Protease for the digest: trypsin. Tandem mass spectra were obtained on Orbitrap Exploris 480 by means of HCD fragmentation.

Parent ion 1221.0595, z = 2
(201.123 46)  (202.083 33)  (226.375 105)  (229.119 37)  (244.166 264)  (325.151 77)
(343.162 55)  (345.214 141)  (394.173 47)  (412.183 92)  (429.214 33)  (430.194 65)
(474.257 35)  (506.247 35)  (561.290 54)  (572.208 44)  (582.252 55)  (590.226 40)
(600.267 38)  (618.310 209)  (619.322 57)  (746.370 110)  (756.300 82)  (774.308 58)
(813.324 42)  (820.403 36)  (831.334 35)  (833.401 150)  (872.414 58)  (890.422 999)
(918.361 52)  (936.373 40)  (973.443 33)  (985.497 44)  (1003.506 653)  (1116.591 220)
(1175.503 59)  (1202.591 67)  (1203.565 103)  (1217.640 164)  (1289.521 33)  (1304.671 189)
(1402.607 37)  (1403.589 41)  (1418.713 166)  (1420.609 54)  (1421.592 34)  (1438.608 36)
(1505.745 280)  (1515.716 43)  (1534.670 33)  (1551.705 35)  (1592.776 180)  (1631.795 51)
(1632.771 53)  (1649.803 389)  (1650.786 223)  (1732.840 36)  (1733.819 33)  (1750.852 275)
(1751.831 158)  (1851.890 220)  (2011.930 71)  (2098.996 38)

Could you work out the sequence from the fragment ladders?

Precursor m/z 1221.0595, charge 2+, neutral mass 2440.104 Da.

y ladder as read from the C-terminus, with water plus a proton (19.018) as the base:
y2 244.166: +225.148 = tentatively K + P, order unknown
y3 345.214: +101.048 = T
y4 474.257: +129.043 = E
y5 561.290: +87.033 = S
y6 618.310: +57.020 = G
y7 746.370: +128.060 = Q
y8 833.401: +87.031 = S
y9 890.422: +57.021 = G
y10 1003.506: +113.084 = L/I
y11 1116.591: +113.085 = L/I
y12 1217.640: +101.049 = T
y13 1304.671: +87.031 = S
y14 1418.713: +114.042 = N
y15 1505.745: +87.032 = S
y16 1592.776: +87.031 = S
y17 1649.803: +57.027 = G
y18 1750.852: +101.049 = T
y19 1851.890: +101.038 = T
y20 2011.930: +160.040 = C(+57.02)
Last y ion to MH+: 429.18 = a gap, not read here

Starting from a proton (1.007), the b series reads from the N-terminus:
b2 229.119: +228.112 = tentatively D + L/I, or E + V, or M + P, order unknown
b3 343.162: +114.043 = N
b4 430.194: +87.032 = S
b5 590.226: +160.032 = C(+57.02)
b(n) 936.373: +346.147 = a gap, not read here
b(n) 1438.608: +502.235 = a gap, not read here
b(n) 1551.705: +113.097 = L/I

Partial sequence: {228.112}NSC[+57.0215]TTGSSNSTLLGSQGSET{225.148}. L = Leu or Ile.

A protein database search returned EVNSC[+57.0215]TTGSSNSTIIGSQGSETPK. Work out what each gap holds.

228.112: EV, 228.111 by calculation
225.148: PK, 225.148 by calculation
The peptide's calculated mass is 2440.102 Da.

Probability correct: 99%
Assignments: y9 890.422, y10 1003.506, y17 1649.803, y15 1505.745, y18 1750.852, y2 244.166, y11 1116.591, y19 1851.890, y6 618.310, y13 1304.671, y16 1592.776, y14 1418.713, y12 1217.640, y8 833.401, y3 345.214, y7 746.370, b4-H2O 412.183, b3-H2O 325.151, y20 2011.930, b4 430.194, y9-H2O 872.414, b7-H2O 774.308, b3 343.162, y5 561.290, b14-H2O 1420.609, y17-NH3 1632.771, b9-H2O 918.361, y17-H2O 1631.795, a2 201.123, y10-H2O 985.497, b9 936.373, b5 590.226, b2 229.119, b14 1438.608, y18-H2O 1732.840, y4 474.257, b15 1551.705, b8-H2O 831.334, b14-NH3 1421.592, y18-NH3 1733.819, internal NS 202.083, b15-NH3 1534.670